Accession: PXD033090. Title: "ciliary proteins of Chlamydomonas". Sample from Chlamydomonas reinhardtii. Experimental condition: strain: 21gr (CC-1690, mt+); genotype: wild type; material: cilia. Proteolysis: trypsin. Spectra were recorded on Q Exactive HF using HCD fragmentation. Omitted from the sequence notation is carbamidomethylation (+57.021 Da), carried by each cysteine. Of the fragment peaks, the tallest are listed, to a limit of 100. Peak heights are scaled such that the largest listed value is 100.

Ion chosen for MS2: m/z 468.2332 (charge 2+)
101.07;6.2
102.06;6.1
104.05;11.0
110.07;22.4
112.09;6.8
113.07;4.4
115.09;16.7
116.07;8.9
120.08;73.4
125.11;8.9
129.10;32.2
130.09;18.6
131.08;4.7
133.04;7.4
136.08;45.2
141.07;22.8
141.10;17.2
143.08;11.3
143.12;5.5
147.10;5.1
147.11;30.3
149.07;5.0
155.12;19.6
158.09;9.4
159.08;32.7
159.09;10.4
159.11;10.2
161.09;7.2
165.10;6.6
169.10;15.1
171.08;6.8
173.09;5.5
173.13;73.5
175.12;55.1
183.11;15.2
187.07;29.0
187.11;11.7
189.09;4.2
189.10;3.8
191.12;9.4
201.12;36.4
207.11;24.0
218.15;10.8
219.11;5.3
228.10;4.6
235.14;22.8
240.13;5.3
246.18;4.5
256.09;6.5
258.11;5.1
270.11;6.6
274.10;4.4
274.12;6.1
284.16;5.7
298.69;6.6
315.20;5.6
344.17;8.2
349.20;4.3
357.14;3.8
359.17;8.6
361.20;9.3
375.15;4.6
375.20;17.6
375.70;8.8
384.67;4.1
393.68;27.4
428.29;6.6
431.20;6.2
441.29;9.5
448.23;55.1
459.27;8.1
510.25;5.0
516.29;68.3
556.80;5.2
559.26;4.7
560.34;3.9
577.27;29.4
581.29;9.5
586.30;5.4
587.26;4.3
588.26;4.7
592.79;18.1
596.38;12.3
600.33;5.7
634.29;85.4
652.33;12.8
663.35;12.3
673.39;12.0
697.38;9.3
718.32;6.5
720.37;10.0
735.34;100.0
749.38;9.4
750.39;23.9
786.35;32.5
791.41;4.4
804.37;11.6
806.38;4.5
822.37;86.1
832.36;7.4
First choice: LSTGESWR
Match confidence: 99%
Modified residues: none; Formula: C40H62N12O14; Calculated mass: 934.4508 Da; Cleavages seen: 7 of 7; From protein: SAM domain-containing protein (CHLRE_01g004550v5, A0A2K3E531); Residues: 989-996; Protein's organism: Chlamydomonas reinhardtii; Measured neutral mass: 934.452 Da; Stretches of unproven order: none
Assignments:
175.12 → y1 +R
361.20 → y2 +W
448.23 → y3 +S
577.27 → y4 +E
634.29 → y5 +G
735.34 → y6 +T
822.37 → y7 +S
201.12 → b2 +LS
158.09 → y1-NH3
344.17 → y2-NH3
431.20 → y3-NH3
559.26 → y4-H2O
718.32 → y6-NH3
359.17 → y6-H2O++
804.37 → y7-H2O
183.11 → b2-H2O
284.16 → b3-H2O
173.13 → a2
102.06 → Imm-E
112.09 → Imm-R-NH3
159.09 → Imm-W